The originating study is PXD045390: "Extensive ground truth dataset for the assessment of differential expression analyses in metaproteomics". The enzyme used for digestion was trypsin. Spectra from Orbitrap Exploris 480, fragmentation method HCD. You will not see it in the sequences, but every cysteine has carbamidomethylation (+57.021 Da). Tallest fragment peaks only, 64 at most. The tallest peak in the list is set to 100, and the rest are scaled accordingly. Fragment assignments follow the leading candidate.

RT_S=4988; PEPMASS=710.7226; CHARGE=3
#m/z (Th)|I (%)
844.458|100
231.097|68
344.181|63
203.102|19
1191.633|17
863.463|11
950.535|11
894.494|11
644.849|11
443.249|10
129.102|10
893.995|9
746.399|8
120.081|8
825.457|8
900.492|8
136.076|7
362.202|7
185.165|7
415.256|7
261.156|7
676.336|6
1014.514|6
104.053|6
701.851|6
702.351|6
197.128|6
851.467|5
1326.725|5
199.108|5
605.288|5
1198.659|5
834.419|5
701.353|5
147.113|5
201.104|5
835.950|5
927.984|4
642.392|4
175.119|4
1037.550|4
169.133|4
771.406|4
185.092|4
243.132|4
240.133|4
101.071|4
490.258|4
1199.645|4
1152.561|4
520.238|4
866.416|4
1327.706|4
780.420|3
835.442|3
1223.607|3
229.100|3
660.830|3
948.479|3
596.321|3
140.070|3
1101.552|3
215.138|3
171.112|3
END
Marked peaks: 147.113 (y1), 261.156 (y2), 362.202 (y3), 490.258 (y4), 863.463 (y7), 746.399 (y13^2+), 844.458 (y15^2+), 893.995 (y16^2+), 950.535 (y17^2+), 231.097 (b2), 344.181 (b3), 443.249 (b4), 129.102 (y1-18), 835.950 (y15-17^2+), 203.102 (a2), 415.256 (a4), 169.133 (VP-28 internal), 197.128 (VP internal), 215.138 (EL-28 internal), 243.132 (EL internal), 101.071 (immonium Q), 136.076 (immonium Y), 894.494 (y16^2+ iso1)
Sequence: TELVPVTSANRVPYLQTNK (confidence 99%)
Explained intensity: 65%
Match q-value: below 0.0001
Observed mass: 2129.146 Da
Probably co-isolated: TPADWAYNVGVTK, charge 2, m/z 711.36; its peaks: 199.108 (b2), 780.420 (y7), 851.467 (y8), 1152.561 (y10), 1223.607 (y11)